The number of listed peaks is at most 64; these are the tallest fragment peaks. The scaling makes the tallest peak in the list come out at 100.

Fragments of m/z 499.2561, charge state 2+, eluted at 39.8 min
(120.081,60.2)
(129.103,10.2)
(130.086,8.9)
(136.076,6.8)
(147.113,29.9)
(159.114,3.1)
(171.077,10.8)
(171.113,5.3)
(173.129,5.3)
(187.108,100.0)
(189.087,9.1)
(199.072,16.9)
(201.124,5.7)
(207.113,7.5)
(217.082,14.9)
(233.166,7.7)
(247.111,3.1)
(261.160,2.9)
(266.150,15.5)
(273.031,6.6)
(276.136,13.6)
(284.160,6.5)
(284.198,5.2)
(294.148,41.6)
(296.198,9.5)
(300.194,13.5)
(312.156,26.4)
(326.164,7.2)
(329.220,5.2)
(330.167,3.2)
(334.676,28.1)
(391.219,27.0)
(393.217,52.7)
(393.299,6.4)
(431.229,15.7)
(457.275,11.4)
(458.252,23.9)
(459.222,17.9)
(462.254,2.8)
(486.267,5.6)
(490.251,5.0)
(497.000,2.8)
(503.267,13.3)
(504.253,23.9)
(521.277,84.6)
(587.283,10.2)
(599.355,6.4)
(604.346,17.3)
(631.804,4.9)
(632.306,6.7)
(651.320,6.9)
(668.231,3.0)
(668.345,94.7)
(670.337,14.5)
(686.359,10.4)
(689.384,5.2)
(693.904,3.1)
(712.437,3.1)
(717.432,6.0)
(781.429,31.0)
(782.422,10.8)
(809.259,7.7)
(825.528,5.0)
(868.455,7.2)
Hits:
1. ESLFQVM[+15.9949]K, 99%
Elemental formula: C44H72N10O14S; Theoretical neutral mass: 996.4950 Da; Mass error: +2.6 ppm; Backbone bonds with an ion: 7 of 7; Taxon: Homo sapiens; Measured neutral mass: 996.498 Da
Marked peaks: 147.11 [y1+], 294.15 [y2+], 393.22 [y3+], 521.28 [y4+], 668.35 [y5+], 334.68 [y5++], 781.43 [y6+], 391.22 [y6++], 868.46 [y7+], 217.08 [b2+], 330.17 [b3+], 129.10 [y1-H2O+], 130.09 [y1-NH3+], 276.14 [y2-H2O+], 329.22 [y3-CH4SO+], 457.28 [y4-CH4SO+], 503.27 [y4-H2O+], 504.25 [y4-NH3+], 604.35 [y5-CH4SO+], 651.32 [y5-NH3+], 326.16 [y5-NH3++], 717.43 [y6-CH4SO+], 199.07 [b2-H2O+], 312.16 [b3-H2O+], 459.22 [b4-H2O+], 587.28 [b5-H2O+], 189.09 [a2+], 490.25 [parent-H2O++], 173.13 [int. SL-CO], 201.12 [int. SL], 233.17 [int. LF-CO], 247.11 [int. VM[+15.9949]], 261.16 [int. LF], 120.08 [immonium F]

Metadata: Source organism: Homo sapiens. The fragments were produced by HCD.